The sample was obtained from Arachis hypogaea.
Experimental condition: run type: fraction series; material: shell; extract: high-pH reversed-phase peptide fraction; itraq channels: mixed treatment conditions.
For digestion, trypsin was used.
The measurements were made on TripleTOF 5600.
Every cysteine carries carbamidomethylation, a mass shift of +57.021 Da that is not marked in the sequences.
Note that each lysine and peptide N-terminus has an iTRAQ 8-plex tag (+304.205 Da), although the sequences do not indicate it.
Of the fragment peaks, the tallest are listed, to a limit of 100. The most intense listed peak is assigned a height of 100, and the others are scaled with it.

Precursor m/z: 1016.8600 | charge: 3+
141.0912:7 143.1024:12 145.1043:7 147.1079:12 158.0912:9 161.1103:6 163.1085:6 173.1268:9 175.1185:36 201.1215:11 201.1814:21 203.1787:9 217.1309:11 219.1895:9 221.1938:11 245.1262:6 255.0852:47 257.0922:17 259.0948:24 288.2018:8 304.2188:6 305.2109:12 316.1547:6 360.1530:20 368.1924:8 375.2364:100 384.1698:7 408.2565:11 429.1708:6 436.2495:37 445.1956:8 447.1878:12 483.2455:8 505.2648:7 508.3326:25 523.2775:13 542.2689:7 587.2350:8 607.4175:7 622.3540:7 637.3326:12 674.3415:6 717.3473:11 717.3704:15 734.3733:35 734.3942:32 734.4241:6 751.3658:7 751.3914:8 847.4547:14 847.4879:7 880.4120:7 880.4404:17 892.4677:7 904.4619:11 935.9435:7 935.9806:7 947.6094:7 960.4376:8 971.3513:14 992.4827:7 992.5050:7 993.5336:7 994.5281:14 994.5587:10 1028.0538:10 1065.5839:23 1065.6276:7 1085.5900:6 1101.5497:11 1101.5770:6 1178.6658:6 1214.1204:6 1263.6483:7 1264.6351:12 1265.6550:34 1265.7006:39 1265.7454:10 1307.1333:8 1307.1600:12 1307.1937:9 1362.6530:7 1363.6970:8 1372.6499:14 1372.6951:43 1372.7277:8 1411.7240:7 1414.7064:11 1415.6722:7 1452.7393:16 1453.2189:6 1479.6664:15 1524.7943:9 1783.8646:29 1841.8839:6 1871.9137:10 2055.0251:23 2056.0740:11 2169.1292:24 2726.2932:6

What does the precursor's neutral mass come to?
From (m/z − 1.00728) × 3 we get 3047.558 Da.

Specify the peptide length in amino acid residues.
Its length is 24 residues.

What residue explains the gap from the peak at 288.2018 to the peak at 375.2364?
The separation is 87.0346, consistent with serine (S) at residue mass 87.0320.

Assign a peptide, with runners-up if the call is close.
MSVEEIRDFIGSDSLAFLPFDSLR [firm]

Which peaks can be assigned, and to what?
  158.0912 y1-NH3
  173.1268 SL-CO internal
  175.1185 y1
  201.1215 SL internal
  217.1309 PF-CO internal
  245.1262 PF internal
  288.2018 y2
  305.2109 whole tag
  360.1530 PFD internal
  375.2364 y3
  408.2565 a1
  436.2495 b1
  447.1878 PFDS internal
  505.2648 b2-H2O
  523.2775 b2
  622.3540 b3
  637.3326 y5
  717.3473 y6-NH3
  734.3733 y6
  751.3914 b4
  847.4547 y7
  880.4404 b5
  935.9435 b14++
  992.5050 b15++
  993.5336 b6
  994.5281 y8
  1065.5839 y9
  1101.5497 b17++
  1178.6658 y10
  1214.1204 y21++
  1263.6483 y22++
  1264.6351 b8
  1265.7006 y11
  1307.1600 y23++
  1363.6970 y12-NH3
  1372.6951 b22-NH3++
  1411.7240 b9
  1524.7943 b10
  1783.8646 b13
  2055.0251 b16
  2056.0740 y18
  2169.1292 y19

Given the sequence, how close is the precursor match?
Theory gives m/z 1016.8600; the error is then 0.0 ppm.

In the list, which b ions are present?
b1, b2, b3, b4, b5, b6, b8, b9, b10, b13, b14, b15, b16 and b17.

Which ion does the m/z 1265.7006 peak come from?
At m/z 1265.7006 the ion is y11, which denotes the last 11 residues (SLAFLPFDSLR), charge 1+.

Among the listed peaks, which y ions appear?
y1, y2, y3, y5, y6, y7, y8, y9, y10, y11, y18, y19, y21, y22 and y23.